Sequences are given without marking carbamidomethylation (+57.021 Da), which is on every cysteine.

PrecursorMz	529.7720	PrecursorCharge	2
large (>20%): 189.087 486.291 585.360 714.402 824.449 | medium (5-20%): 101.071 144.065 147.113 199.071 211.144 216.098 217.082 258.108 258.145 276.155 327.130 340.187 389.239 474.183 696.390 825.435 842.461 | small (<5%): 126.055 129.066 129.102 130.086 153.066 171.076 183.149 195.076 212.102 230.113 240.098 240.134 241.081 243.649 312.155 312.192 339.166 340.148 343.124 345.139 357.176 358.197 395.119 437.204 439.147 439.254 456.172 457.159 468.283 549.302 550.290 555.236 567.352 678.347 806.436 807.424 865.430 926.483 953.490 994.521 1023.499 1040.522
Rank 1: DTQEVPLEK
Certainty: 99%
Modified residues: none
Monoisotopic mass: 1057.5292 Da
Matched intensity: 85%
Bond coverage: 7 of 8
Order not shown by the fragments: D1-T2
Peak assignments: immonium Q (101.071) | y1-H2O (129.102) | y1-NH3 (130.086) | y1 (147.113) | int PL-CO (183.149) | a2 (189.087) | b2-H2O (199.071) | int PL (211.144) | int TQ-H2O (212.102) | b2 (217.082) | int TQ (230.113) | int QE-H2O (240.098) | y4++ (243.649) | int QE (258.108) | y2-H2O (258.145) | y2 (276.155) | b3-H2O (327.130) | int QEV-H2O (339.166) | int PLE (340.187) | b3 (345.139) | int QEV (357.176) | y3 (389.239) | int EVPL (439.254) | b4-H2O (456.172) | b4-NH3 (457.159) | y4-H2O (468.283) | b4 (474.183) | y4 (486.291) | b5-H2O (555.236) | y5-H2O (567.352) | y5 (585.360) | y6-H2O (696.390) | y6 (714.402) | y7-H2O (824.449) | y7-NH3 (825.435) | y7 (842.461) | y8-NH3 (926.483)

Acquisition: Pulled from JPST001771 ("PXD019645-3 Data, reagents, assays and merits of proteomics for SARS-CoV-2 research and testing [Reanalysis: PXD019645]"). Recorded for this sample: material: cells. Digested with trypsin. Mass spectrometer: Orbitrap Fusion Lumos.